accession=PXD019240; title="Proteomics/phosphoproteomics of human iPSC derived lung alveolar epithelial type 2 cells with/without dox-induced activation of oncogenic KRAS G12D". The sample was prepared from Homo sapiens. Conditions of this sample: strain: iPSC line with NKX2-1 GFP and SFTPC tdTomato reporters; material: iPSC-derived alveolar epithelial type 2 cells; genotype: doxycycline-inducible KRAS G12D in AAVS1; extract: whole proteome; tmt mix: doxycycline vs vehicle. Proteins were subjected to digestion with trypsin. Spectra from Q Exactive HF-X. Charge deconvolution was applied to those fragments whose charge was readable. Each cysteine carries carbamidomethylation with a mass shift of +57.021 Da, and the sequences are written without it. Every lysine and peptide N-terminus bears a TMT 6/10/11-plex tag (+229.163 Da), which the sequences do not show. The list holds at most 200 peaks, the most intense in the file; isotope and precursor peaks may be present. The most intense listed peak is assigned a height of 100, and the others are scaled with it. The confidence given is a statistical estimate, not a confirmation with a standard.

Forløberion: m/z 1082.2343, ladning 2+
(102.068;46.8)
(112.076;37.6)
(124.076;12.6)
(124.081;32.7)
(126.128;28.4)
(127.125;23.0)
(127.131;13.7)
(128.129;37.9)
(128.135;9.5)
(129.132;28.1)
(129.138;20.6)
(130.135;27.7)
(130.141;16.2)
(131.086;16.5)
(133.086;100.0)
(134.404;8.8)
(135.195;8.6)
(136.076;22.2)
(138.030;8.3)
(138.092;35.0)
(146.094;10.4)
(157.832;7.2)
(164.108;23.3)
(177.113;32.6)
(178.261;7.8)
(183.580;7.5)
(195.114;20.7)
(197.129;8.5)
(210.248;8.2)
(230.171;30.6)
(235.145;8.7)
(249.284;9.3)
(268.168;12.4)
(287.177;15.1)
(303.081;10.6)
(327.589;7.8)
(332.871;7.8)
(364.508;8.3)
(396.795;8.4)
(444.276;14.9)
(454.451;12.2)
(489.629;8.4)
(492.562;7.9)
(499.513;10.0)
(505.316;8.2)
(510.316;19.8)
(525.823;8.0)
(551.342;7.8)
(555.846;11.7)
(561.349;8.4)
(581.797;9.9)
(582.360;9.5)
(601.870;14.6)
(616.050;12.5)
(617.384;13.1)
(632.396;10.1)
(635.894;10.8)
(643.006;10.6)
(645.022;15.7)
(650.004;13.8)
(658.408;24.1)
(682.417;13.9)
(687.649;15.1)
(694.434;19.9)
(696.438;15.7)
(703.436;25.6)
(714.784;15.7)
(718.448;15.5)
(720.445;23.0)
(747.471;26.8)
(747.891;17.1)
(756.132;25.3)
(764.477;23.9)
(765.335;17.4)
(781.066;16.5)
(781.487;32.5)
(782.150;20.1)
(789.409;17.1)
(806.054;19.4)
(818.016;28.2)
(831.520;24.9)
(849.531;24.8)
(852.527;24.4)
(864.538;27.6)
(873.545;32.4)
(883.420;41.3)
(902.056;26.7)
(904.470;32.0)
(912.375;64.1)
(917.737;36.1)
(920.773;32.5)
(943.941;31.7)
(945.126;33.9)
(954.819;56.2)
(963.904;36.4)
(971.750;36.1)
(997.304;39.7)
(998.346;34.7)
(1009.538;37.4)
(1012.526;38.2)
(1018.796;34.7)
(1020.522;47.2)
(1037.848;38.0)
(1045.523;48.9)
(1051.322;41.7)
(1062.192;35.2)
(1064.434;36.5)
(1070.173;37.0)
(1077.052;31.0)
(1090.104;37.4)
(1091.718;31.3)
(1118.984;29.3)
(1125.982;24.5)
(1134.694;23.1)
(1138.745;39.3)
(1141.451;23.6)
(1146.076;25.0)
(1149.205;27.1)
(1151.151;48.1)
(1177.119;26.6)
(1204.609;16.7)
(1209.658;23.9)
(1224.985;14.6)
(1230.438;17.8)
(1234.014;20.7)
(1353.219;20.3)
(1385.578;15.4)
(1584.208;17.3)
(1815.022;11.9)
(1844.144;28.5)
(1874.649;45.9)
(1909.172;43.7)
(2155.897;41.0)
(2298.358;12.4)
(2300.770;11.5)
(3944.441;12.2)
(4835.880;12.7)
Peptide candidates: {"KKKPFIEK": "60%"}
Measured neutral mass: 2162.454 Da
Peak identities: y2 505.316, y4-H2O 747.471, y6-NH3^2 601.870, tag ion 230.171, reporter 126.128, reporter 127.125, reporter 127.131, reporter 128.129, reporter 128.135, reporter 129.132, reporter 129.138, reporter 130.135, reporter 130.141